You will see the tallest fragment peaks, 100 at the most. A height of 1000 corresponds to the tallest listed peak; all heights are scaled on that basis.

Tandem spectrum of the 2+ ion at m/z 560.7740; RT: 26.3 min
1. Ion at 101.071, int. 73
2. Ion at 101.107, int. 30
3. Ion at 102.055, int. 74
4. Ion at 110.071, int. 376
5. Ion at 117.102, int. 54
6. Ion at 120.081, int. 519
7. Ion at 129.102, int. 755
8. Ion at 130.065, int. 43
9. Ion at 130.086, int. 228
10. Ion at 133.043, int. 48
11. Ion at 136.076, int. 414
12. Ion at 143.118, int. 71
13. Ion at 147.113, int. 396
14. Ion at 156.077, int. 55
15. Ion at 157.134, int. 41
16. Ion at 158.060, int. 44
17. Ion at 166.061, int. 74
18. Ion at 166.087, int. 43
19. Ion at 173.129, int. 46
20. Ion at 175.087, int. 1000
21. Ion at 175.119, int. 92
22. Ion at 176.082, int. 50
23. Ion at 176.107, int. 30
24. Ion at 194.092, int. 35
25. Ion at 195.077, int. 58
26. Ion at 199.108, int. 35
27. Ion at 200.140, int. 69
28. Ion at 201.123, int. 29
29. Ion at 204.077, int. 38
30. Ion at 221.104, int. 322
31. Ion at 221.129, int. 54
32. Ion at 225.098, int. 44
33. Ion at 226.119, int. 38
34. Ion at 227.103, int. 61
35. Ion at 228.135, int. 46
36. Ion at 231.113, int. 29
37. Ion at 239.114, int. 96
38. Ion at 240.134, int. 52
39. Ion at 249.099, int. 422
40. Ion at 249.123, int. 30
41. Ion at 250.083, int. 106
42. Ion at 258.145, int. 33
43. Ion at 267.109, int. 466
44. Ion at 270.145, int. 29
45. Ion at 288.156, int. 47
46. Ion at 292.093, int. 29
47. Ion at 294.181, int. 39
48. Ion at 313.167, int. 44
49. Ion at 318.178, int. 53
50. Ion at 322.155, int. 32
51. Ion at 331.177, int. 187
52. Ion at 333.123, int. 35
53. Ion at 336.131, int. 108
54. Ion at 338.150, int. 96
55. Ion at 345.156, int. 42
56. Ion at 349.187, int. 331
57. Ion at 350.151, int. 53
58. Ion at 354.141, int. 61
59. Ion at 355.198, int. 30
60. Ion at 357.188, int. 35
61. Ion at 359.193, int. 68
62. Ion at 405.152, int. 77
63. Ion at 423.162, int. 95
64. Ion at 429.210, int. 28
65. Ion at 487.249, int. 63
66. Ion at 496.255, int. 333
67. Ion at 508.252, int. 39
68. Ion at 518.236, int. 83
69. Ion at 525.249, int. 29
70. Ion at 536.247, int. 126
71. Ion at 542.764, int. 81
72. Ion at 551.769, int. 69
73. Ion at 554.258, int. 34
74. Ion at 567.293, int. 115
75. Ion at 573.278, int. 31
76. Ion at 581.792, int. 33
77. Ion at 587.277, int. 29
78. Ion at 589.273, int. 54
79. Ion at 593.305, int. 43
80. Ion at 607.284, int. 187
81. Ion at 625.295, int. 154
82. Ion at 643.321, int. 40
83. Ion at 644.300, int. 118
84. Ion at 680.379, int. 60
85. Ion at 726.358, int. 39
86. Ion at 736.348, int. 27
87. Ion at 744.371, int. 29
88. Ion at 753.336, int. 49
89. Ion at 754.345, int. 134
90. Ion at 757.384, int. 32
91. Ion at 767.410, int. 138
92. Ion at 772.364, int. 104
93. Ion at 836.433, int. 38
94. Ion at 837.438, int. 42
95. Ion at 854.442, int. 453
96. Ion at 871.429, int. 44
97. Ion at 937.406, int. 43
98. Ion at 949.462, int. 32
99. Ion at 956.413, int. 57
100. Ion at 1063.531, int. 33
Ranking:
  EHSSLAFW[Oxidation]K, probable, 90%
Mods: oxidation on W8
Chemical formula: C52H73N13O15
Theoretical neutral mass: 1119.5349 Da
Mass error: -1.3 ppm
Share of listed intensity explained: 57%
Bonds covered: 7 of 8
Neutral mass: 1119.533 Da
What each peak is: 101.107 is imm K; 102.055 is a1; 110.071 is imm H; 120.081 is imm F; 129.102 is y1-H2O; 130.086 is y1-NH3; 147.113 is y1; 173.129 is internal SL-CO; 201.123 is internal SL; 225.098 is internal HS; 239.114 is a2; 249.099 is b2-H2O; 267.109 is b2; 270.145 is internal SSL-H2O; 288.156 is internal SSL; 322.155 is internal FW[Oxidation]-CO; 331.177 is y2-H2O; 336.131 is b3-H2O; 349.187 is y2; 350.151 is internal FW[Oxidation]; 354.141 is b3; 359.193 is internal SSLA; 423.162 is b4-H2O; 487.249 is y8-H2O^2; 496.255 is y3; 536.247 is b5-H2O; 551.769 is parent-H2O^2; 554.258 is b5; 567.293 is y4; 607.284 is b6-H2O; 625.295 is b6; 680.379 is y5; 744.371 is a7; 767.410 is y6; 772.364 is b7; 836.433 is y7-H2O; 854.442 is y7

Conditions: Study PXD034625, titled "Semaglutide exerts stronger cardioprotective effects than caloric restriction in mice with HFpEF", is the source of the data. The sample derives from Mus musculus. Conditions of this sample: material: blood plasma. Proteins were digested with trypsin. Frag. method: HCD.